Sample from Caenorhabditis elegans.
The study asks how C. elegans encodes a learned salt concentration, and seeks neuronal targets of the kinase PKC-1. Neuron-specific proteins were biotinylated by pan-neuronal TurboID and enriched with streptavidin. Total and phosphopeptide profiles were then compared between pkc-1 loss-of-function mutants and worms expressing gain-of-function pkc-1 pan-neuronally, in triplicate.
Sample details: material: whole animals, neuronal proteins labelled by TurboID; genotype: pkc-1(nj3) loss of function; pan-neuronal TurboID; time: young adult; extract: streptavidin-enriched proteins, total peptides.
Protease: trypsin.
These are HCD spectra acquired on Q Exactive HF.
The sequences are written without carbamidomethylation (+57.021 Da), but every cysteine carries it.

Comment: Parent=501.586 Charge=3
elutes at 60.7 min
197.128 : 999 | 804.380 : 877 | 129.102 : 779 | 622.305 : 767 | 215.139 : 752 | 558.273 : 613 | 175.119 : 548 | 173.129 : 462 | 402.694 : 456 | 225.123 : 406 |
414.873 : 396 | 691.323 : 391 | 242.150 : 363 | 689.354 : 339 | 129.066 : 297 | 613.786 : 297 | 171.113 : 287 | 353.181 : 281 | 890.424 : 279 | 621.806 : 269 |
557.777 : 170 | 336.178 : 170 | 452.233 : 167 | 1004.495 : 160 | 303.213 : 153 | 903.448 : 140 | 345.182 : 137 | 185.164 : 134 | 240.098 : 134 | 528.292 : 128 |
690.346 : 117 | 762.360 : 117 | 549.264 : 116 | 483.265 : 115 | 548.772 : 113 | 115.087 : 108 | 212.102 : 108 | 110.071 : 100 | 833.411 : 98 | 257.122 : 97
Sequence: ELQQTVDEEQKR (prob. 99%)
Modified residues: none | Monoisotopic mass: 1501.7372 Da | Intensity explained: 49% | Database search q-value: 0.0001 | Protein match: Myosin-2 (myo-2, P12845) | Protein's organism: Caenorhabditis elegans | Neutral mass: 1501.736 Da | Residues whose order the peaks leave open: E1-Q4, E8-Q10
Fragment assignments:
y6+: 804.380
a2+: 215.139
y9-NH3++: 558.273
y1+: 175.119
y6++: 402.694
b2-H2O+: 225.123
internal LQ: 242.150
y5+: 689.354
b3-H2O+: 353.181
y10-H2O++: 621.806
y9-H2O++: 557.777
y5-H2O++: 336.178
y7++: 452.233
y8+: 1004.495
y2+: 303.213
y7+: 903.448
y5++: 345.182
internal QQ: 257.122